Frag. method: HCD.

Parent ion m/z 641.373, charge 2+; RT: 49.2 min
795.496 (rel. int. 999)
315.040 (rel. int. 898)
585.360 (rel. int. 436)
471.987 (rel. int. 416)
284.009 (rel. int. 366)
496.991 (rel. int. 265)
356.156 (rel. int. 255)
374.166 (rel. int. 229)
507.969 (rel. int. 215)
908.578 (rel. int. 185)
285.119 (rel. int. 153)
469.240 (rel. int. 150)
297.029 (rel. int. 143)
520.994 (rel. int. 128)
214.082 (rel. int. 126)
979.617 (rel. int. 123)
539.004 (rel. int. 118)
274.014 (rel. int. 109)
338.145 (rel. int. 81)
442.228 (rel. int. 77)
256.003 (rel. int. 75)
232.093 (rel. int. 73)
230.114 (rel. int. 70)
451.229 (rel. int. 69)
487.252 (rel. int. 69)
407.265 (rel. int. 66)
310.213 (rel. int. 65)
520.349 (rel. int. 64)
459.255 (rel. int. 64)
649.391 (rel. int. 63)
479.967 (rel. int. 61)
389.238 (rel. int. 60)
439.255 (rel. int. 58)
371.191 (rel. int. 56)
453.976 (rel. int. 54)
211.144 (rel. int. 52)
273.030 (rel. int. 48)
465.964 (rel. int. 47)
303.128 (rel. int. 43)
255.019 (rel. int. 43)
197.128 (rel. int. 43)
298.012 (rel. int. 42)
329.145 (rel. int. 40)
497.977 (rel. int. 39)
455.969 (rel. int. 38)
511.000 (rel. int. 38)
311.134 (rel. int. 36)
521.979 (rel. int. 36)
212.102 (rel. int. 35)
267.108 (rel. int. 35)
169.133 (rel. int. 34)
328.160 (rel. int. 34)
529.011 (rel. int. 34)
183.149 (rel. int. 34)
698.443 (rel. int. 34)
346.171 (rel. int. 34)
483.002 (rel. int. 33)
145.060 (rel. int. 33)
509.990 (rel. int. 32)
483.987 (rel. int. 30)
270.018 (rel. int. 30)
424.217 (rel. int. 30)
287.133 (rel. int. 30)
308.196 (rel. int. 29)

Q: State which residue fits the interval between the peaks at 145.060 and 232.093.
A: Observed 87.033, residue mass 87.032, matched to serine (S).

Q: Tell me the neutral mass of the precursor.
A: 1280.731 Da; that is (m/z − 1.00728) times 2.

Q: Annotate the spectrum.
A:
389.238	y(3) +LEK
585.360	y(5) +PV
698.443	y(6) +L
795.496	y(7) +P
908.578	y(8) +L
979.617	y(9) +A
145.060	b(2) +SG
232.093	b(3) +S
303.128	b(4) +A
374.166	b(5) +A
487.252	b(6) +L
214.082	b(3)-H2O
285.119	b(4)-H2O
356.156	b(5)-H2O
469.240	b(6)-H2O
346.171	a(5)
459.255	a(6)
212.102	int. SAA-H2O
230.114	int. SAA
287.133	int. GSAA
308.196	int. PLP
310.213	int. LPV
407.265	int. PLPV
439.255	int. PVLE
520.349	int. PLPVL
649.391	int. PLPVLE

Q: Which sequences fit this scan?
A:
1) SGSAALPLPVLEK (0.99)

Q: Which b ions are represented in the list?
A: b2, b3, b4, b5 and b6.